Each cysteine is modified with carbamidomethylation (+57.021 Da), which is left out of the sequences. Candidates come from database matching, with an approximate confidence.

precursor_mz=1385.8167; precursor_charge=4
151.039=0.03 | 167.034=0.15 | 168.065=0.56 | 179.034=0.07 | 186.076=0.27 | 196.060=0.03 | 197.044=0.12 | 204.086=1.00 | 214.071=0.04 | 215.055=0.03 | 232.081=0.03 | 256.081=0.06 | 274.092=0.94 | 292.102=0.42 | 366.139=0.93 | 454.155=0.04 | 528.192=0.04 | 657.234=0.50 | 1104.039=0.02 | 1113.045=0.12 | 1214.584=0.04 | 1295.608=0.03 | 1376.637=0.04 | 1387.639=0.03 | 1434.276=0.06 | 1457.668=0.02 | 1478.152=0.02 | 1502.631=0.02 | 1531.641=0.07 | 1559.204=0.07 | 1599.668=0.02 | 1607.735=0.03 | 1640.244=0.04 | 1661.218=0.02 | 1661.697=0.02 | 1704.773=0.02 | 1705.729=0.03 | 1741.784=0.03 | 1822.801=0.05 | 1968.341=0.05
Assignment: unknown

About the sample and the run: The peptides result from digestion with trypsin. Fragmentation: HCD.